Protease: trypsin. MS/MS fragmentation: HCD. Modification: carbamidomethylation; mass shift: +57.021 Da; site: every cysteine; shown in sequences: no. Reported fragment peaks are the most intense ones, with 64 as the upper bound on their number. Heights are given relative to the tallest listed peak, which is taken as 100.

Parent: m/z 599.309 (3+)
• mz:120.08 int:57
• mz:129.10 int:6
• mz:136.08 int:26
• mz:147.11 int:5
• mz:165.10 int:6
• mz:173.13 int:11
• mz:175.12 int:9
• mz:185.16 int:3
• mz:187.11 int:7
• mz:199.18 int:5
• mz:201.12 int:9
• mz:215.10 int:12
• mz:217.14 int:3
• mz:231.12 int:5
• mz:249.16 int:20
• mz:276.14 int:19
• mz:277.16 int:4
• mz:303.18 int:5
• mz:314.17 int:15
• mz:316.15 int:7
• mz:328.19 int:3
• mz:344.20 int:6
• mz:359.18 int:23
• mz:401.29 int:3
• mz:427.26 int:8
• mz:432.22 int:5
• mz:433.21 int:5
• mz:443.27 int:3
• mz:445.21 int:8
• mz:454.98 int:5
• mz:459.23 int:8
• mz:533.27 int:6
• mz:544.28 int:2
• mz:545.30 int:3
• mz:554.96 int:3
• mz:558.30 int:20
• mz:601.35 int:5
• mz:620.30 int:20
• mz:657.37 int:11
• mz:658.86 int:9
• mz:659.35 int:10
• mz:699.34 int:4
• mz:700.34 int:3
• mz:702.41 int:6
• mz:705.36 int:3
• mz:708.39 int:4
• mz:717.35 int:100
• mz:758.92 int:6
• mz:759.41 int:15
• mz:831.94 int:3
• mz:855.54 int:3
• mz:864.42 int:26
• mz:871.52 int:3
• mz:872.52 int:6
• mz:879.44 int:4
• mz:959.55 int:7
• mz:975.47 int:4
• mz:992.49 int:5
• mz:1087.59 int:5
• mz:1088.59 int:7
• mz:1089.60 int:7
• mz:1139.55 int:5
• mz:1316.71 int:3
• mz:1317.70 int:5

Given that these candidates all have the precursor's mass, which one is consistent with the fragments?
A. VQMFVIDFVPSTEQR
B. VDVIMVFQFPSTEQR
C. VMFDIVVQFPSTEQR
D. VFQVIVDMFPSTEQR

The answer is B.

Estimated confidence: 99%
Explained peaks: {"175.12": "y1", "303.18": "y2", "432.22": "y3", "533.27": "y4", "620.30": "y5", "717.35": "y6", "359.18": "y6++", "864.42": "y7", "992.49": "y8", "1139.55": "y9", "215.10": "b2", "314.17": "b3", "427.26": "b4", "558.30": "b5", "657.37": "b6", "699.34": "y6-H2O", "187.11": "a2", "231.12": "int MV", "276.14": "int FQ", "328.19": "int DVI", "344.20": "int VIM", "459.23": "int DVIM", "120.08": "imm(F)"}